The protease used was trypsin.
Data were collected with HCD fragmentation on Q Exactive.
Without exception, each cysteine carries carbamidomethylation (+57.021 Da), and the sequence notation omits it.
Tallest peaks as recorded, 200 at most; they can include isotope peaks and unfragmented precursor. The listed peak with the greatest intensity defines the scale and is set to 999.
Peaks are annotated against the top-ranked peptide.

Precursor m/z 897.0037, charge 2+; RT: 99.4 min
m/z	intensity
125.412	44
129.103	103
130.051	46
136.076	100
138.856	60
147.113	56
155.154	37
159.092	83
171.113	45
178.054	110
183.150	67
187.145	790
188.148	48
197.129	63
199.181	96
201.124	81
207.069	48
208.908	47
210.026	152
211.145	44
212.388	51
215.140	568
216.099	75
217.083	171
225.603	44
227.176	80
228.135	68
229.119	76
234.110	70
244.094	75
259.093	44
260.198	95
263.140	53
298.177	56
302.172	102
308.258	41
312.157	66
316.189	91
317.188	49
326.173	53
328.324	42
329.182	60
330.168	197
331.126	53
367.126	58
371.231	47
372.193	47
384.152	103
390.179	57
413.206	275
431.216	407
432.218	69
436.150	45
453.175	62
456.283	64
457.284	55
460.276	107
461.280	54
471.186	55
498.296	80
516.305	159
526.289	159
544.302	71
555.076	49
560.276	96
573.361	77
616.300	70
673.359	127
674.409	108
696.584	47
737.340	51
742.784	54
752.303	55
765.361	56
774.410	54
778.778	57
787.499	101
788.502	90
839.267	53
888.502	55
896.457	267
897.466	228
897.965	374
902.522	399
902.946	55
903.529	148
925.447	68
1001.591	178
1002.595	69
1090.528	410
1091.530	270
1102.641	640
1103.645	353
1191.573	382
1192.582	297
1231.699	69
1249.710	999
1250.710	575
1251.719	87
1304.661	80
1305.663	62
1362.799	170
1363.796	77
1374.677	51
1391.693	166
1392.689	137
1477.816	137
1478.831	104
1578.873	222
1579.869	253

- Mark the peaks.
  147.113 (y1 +K), 260.198 (y2 +I), 460.276 (y4 +AE), 573.361 (y5 +L), 674.409 (y6 +T), 787.499 (y7 +L), 902.522 (y8 +D), 1001.591 (y9 +V), 1102.641 (y10 +T), 1249.710 (y11 +F), 1362.799 (y12 +I), 1477.816 (y13 +D), 1578.873 (y14 +T), 215.140 (b2 +TI), 316.189 (b3 +T), 431.216 (b4 +D), 544.302 (b5 +I), 129.103 (y1-18), 371.231 (y3-18), 1231.699 (y11-18), 197.129 (b2-18), 298.177 (b3-18), 413.206 (b4-18), 526.289 (b5-18), 673.359 (b6-18), 774.410 (b7-18), 187.145 (a2), 516.305 (a5), 888.502 (precursor-17(2+)), 201.124 (internal TV), 217.083 (internal TD), 229.119 (internal DI), 312.157 (internal ITD-18), 330.168 (internal ITD), 461.280 (internal IFTV), 188.148 (a2+i), 432.218 (b4+i), 788.502 (y7+i), 903.529 (y8+i), 1002.595 (y9+i), 1103.645 (y10+i), 1250.710 (y11+i), 1251.719 (y11+2i), 1363.796 (y12+i), 1478.831 (y13+i), 1579.869 (y14+i)

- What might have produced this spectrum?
  TITDIFTVDLTLAEIK
Chance of being right: 99%
Also possible: n/a

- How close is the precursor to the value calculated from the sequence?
  Taking 897.0008 as the calculated m/z, the error equals +3.3 ppm.

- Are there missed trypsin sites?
  None present.